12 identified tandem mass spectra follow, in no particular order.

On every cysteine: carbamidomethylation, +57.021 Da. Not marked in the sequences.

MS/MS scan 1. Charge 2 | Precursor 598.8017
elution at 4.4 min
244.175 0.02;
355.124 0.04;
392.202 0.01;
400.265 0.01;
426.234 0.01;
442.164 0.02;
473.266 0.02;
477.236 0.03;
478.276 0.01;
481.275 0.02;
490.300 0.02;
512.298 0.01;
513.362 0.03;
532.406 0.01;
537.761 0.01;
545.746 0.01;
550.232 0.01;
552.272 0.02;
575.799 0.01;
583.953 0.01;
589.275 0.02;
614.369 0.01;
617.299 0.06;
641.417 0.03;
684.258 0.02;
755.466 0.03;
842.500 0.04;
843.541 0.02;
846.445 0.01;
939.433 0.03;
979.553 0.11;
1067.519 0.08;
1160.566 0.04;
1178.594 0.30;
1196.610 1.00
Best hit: CGHSNQLRPK [90%]
Ions assigned: 400.265 y3, 513.362 y4, 641.417 y5, 755.466 y6, 842.500 y7, 979.553 y8, 355.124 b3, 442.164 b4, 684.258 b6, 477.236 b8^2+, 481.275 y8-H2O^2+, 1196.610 p

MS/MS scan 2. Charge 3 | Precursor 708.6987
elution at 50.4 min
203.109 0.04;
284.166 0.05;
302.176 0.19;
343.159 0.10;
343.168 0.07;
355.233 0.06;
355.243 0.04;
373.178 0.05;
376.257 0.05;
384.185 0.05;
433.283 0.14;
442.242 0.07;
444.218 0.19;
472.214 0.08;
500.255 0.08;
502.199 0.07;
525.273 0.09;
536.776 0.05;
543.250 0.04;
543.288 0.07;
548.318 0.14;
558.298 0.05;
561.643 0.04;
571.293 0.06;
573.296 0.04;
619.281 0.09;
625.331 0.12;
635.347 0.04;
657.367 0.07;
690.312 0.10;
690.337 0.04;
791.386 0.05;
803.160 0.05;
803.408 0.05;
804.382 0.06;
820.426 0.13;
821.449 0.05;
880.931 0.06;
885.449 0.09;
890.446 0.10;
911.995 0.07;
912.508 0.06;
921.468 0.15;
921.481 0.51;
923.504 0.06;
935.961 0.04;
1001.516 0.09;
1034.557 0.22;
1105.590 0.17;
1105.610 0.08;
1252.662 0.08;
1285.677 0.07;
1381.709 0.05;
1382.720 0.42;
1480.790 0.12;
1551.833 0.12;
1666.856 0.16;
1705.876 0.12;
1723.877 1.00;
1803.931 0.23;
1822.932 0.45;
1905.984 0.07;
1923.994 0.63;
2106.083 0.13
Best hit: SLTVGDAVEFAITQGSDGKTK [99%]
Ions assigned: 376.257 y3, 433.283 y4, 548.318 y5, 635.347 y6, 820.426 y8, 921.468 y9, 1034.557 y10, 1105.590 y11, 1252.662 y12, 1381.709 y13, 1480.790 y14, 1551.833 y15, 1666.856 y16, 1723.877 y17, 1822.932 y18, 1923.994 y19, 302.176 b3, 573.296 b6, 803.408 y8-NH3, 1705.876 y17-H2O, 1905.984 y19-H2O, 284.166 b3-H2O, 1001.516 b10-H2O, 343.168 internal-VGDA, 373.178 internal-TVGD

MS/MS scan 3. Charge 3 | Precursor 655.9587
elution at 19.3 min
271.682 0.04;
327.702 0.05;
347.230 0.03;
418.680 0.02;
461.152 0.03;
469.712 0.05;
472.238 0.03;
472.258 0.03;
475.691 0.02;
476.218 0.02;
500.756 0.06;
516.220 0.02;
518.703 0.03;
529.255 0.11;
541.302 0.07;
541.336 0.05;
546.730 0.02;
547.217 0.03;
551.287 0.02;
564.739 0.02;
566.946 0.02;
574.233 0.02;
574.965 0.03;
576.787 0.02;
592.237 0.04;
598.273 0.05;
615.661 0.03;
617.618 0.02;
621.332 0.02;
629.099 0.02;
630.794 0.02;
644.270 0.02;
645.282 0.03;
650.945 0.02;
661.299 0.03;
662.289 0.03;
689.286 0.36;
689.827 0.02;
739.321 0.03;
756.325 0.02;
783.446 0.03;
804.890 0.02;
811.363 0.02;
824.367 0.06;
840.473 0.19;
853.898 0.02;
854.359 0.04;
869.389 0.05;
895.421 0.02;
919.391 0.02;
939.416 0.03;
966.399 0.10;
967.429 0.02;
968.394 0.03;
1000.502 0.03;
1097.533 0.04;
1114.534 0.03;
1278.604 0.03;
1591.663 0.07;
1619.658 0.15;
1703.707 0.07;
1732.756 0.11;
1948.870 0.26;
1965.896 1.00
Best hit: RGGGGSGCYNCGELGHISK [99%]
Ions assigned: 347.230 y3, 541.302 y5, 327.702 y6^2+, 783.446 y7, 840.473 y8, 1000.502 y9, 500.756 y9^2+, 1114.534 y10, 472.238 b6, 529.255 b7, 689.286 b8, 966.399 b10, 592.237 b12^2+, 1619.658 b16, 1732.756 b17, 1097.533 y10-NH3, 630.794 y11-NH3^2+, 739.321 y13-NH3^2+, 811.363 y15-NH3^2+, 1591.663 a16, 1965.896 p, 461.152 internal-NCGE

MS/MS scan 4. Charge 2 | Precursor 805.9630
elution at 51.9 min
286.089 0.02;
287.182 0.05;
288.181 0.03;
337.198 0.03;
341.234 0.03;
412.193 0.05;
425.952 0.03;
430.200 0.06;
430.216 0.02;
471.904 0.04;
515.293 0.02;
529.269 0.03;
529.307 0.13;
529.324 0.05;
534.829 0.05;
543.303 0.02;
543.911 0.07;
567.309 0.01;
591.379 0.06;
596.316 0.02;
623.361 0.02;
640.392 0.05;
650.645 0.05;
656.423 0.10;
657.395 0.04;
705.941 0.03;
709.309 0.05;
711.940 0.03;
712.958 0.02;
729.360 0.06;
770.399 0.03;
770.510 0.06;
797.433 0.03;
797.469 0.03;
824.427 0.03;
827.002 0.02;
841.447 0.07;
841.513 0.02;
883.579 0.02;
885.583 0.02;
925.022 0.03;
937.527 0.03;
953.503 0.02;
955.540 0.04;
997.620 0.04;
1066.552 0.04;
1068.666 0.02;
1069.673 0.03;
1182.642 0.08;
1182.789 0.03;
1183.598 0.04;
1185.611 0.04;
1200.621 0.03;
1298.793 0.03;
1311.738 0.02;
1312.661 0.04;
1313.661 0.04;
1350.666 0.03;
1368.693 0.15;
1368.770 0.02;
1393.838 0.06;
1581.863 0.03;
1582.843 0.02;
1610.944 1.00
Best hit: GSGLDIANLLKPSLGR [90%]
Ions assigned: 529.307 y5, 657.395 y6, 883.579 y8, 997.620 y9, 1068.666 y10, 534.829 y10^2+, 591.379 y11^2+, 430.200 b5, 841.447 b9, 640.392 y6-NH3, 412.193 b5-H2O, 596.316 b7-H2O, 824.427 b9-NH3, 797.469 p-NH3^2+

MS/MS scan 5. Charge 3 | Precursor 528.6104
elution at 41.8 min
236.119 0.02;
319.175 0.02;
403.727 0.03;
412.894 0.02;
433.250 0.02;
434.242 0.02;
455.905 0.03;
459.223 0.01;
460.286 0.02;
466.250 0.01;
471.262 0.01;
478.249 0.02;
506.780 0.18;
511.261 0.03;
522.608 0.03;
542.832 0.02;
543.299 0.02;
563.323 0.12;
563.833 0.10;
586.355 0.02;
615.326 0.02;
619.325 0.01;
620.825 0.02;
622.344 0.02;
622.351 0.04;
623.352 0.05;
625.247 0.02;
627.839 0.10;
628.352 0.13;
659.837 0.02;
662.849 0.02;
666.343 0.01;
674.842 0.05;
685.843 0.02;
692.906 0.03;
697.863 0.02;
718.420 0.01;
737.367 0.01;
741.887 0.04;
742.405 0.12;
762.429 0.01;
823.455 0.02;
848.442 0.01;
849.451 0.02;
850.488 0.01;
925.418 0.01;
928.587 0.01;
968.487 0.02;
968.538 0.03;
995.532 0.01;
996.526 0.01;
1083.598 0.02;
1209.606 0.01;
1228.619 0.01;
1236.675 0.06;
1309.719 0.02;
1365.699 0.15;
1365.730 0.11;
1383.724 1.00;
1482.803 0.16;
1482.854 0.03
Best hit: TVEEIFKDFSGRR [99%]
Ions assigned: 622.344 y5, 737.367 y6, 506.780 y8^2+, 563.323 y9^2+, 627.839 y10^2+, 1383.724 y11, 1482.803 y12, 741.887 y12^2+, 848.442 y7-NH3, 1236.675 y10-H2O, 619.325 y10-NH3^2+, 1365.699 y11-H2O, 522.608 p-H2O^3+

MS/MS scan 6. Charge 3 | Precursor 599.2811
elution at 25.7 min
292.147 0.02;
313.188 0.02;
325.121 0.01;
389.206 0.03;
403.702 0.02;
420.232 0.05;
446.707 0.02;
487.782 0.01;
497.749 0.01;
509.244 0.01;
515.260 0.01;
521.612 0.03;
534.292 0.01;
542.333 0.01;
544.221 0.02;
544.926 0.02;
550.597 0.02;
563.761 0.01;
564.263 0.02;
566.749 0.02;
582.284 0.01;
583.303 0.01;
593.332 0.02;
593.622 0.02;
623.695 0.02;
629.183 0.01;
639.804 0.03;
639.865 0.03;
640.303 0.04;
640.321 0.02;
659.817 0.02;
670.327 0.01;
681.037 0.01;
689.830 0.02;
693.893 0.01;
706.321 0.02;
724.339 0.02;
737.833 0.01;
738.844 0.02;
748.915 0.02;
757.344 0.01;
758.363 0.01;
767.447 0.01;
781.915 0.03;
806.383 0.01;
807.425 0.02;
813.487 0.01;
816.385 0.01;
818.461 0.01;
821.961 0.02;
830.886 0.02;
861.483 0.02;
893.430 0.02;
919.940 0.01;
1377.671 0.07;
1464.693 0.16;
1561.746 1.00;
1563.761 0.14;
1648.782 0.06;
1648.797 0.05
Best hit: FSPSVDRYSSSYSASR [90%]
Ions assigned: 420.232 y4, 292.147 y5^2+, 670.327 y6, 582.284 y10^2+, 639.804 y11^2+, 1377.671 y12, 1464.693 y13, 1561.746 y14, 1648.782 y15, 563.761 b10^2+, 724.339 y13-NH3^2+, 816.385 y15-NH3^2+, 593.622 p-NH3^3+, 564.263 b10^2+ iso1, 640.303 y11^2+ iso1

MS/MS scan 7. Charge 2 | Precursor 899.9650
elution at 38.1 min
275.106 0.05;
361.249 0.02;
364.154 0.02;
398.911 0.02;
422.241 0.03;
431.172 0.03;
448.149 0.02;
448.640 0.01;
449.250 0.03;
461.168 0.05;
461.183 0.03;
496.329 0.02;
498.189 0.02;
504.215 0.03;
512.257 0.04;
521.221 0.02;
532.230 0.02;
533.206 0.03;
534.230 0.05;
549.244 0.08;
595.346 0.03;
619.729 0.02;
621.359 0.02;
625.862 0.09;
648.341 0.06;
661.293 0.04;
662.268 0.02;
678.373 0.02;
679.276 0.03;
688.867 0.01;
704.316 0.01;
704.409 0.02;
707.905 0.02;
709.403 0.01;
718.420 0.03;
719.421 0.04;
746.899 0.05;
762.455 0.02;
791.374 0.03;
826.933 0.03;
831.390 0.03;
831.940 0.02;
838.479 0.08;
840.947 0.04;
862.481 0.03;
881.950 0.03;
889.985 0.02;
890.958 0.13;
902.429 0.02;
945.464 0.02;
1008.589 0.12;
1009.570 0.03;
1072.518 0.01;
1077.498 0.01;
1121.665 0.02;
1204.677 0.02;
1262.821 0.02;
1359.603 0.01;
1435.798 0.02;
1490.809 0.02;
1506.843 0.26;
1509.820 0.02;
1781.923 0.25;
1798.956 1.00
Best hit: EYANAEIGLDKYAITK [99%]
Ions assigned: 361.249 y3, 595.346 y5, 838.479 y7, 1008.589 y9, 1121.665 y10, 625.862 y11^2+, 1435.798 y13, 1506.843 y14, 364.154 b3, 549.244 b5, 791.374 b7, 709.403 y13-H2O^2+, 826.933 y15-NH3^2+, 275.106 b2-H2O, 461.168 b4-NH3, 890.958 p-H2O^2+, 1798.956 p

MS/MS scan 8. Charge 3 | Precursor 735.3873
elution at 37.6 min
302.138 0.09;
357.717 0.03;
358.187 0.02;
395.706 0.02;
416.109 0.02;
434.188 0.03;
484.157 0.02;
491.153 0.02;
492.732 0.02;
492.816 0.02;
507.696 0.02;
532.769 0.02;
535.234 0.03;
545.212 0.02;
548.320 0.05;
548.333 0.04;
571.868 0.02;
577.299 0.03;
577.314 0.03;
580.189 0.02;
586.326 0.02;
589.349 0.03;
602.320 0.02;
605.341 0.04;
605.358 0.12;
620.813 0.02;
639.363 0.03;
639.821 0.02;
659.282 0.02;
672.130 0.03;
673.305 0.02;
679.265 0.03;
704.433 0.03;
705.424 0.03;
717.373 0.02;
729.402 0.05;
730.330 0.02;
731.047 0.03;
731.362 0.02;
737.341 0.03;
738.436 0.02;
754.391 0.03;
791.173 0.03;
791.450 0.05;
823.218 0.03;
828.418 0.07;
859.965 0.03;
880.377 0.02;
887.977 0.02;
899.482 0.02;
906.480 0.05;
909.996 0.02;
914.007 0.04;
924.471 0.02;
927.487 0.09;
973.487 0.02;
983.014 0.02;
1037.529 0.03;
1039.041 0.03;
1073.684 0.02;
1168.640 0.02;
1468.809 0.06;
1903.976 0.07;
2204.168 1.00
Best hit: KIGSTDEPVITDSFKVGEPGK [90%]
Ions assigned: 586.326 y6, 357.717 y7^2+, 602.320 b6, 731.362 b7, 828.418 b8, 927.487 b9, 887.977 b17^2+, 1903.976 b18, 973.487 y19-NH3^2+, 2204.168 p

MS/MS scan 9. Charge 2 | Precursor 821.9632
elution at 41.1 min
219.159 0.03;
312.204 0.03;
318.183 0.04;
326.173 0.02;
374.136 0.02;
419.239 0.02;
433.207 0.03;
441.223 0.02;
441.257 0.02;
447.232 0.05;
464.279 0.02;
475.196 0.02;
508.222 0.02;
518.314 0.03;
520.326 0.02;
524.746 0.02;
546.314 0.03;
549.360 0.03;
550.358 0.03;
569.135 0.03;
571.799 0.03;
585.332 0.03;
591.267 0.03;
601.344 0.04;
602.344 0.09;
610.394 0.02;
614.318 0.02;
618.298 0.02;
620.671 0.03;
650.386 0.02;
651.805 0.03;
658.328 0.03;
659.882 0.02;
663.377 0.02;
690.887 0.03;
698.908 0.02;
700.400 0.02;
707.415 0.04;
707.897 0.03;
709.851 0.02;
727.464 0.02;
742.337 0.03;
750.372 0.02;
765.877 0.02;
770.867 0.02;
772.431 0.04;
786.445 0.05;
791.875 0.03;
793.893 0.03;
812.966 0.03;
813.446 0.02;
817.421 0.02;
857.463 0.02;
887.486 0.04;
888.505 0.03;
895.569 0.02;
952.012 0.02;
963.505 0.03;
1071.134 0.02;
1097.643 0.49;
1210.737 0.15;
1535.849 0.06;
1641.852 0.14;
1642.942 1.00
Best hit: VFADLPITGKPTEVR [90%]
Ions assigned: 786.445 y7, 887.486 y8, 1097.643 y10, 1210.737 y11, 663.377 y12^2+, 772.431 y14^2+, 318.183 b3, 433.207 b4, 857.463 b8, 812.966 p-H2O^2+, 813.446 p-NH3^2+, 326.173 internal-DLP

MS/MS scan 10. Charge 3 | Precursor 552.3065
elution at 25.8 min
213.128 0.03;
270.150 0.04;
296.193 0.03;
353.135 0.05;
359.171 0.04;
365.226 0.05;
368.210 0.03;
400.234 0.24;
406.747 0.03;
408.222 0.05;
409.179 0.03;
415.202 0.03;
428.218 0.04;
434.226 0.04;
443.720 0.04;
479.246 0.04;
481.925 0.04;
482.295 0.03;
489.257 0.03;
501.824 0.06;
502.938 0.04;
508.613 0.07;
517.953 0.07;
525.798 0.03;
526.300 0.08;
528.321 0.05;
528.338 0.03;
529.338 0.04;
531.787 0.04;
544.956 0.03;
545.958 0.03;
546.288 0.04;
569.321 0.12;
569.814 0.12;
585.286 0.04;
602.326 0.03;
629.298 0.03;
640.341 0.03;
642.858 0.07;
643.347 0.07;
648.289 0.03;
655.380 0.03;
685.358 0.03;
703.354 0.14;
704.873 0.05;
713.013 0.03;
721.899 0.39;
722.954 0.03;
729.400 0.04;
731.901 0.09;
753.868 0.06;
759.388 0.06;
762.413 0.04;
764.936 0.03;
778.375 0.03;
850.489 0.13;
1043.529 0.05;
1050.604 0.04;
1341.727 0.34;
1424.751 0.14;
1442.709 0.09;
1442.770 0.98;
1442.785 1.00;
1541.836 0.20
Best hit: LVTGFSSIQGHKPGAR [90%]
Ions assigned: 400.234 y4, 528.321 y5, 850.489 y8, 1050.604 y10, 525.798 y10^2+, 569.321 y11^2+, 642.858 y12^2+, 1341.727 y13, 1442.770 y14, 721.899 y14^2+, 1541.836 y15, 1424.751 y14-H2O, 762.413 y15-H2O^2+, 731.901 b15-H2O^2+

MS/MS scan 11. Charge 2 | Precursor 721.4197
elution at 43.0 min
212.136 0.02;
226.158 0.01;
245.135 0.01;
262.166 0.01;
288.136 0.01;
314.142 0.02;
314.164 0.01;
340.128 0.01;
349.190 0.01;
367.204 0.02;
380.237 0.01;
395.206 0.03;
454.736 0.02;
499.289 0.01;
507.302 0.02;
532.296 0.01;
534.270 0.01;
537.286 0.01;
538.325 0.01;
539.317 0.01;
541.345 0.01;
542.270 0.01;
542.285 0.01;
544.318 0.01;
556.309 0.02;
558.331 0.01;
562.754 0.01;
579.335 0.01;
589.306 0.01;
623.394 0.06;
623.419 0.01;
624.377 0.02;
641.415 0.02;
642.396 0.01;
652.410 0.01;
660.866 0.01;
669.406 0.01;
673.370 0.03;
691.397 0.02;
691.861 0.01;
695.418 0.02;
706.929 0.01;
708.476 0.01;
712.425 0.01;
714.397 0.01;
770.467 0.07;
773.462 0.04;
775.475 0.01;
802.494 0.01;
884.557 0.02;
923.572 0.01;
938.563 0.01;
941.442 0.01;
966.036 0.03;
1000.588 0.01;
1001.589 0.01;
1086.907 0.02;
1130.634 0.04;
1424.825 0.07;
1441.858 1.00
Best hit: KALEGGLGVSLLER [90%]
Ions assigned: 773.462 y7, 1000.588 y10, 499.289 b5, 556.309 b6, 669.406 b7, 712.425 p-H2O^2+, 1441.858 p, 1001.589 y10 iso1

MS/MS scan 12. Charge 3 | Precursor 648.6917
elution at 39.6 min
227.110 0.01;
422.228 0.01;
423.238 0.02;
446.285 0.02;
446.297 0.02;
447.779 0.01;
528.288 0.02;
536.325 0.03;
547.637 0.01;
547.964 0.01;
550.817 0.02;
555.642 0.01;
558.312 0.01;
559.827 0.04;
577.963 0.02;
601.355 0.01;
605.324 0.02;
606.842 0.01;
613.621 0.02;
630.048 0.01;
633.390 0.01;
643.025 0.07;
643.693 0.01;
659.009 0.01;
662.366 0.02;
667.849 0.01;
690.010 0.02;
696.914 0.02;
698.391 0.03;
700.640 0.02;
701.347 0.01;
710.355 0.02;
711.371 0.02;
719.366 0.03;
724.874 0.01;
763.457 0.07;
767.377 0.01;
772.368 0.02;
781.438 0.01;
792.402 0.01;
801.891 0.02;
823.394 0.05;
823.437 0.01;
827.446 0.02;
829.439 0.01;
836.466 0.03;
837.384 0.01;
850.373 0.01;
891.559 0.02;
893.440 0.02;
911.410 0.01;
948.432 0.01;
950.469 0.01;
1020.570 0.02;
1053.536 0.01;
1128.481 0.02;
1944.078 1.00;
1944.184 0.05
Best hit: ERIEAVEPEKNLITFR [90%]
Ions assigned: 423.238 y3, 536.325 y4, 763.457 y6, 891.559 y7, 446.285 y7^2+, 528.288 b4, 698.391 b6, 827.446 b7, 1053.536 b9, 550.817 y9-NH3^2+, 643.025 p-NH3^3+, 1944.078 p

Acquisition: Sample organism: Arabidopsis thaliana. Seedling proteins extracted in sucrose/Tris buffer, anti-GFP magnetic bead immunoprecipitation, DTT reduction, iodoacetamide alkylation, trypsin digestion; Easy-nLC 1200 coupled to timsTOF Pro LC-MS/MS. Peptides were generated by digestion with trypsin. Recorded with CID fragmentation (instrument: timsTOF Pro).